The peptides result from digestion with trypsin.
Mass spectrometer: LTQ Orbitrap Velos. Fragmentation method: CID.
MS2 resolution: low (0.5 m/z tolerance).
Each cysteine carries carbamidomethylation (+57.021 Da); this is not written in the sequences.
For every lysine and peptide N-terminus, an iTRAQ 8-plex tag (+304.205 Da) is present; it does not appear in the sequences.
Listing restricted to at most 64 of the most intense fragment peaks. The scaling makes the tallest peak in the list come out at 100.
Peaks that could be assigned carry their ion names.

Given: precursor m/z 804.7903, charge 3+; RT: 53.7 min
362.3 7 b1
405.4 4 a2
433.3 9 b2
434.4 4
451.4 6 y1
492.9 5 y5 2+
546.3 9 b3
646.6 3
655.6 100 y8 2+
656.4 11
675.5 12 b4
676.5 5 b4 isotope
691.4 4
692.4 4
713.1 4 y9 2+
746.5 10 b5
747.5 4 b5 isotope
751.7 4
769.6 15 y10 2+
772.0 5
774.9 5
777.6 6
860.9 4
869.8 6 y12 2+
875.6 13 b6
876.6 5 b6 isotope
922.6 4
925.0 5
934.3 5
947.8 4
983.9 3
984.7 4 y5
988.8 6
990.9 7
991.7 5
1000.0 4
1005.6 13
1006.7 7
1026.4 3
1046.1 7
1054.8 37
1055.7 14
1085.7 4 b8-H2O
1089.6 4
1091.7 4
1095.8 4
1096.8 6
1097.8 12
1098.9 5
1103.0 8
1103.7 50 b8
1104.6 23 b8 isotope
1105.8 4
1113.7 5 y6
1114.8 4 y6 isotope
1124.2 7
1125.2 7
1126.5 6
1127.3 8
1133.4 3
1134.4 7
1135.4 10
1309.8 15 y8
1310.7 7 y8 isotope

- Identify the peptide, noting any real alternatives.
  GAIEAELDPVEYTLRK (0.99)

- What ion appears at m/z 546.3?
  Assignment for m/z 546.3: b3, i.e. the first 3 residues (GAI), charge 1+.

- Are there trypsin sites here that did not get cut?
  1 altogether: after R15.

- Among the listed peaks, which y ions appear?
  y1, y5, y6, y8, y9, y10 and y12.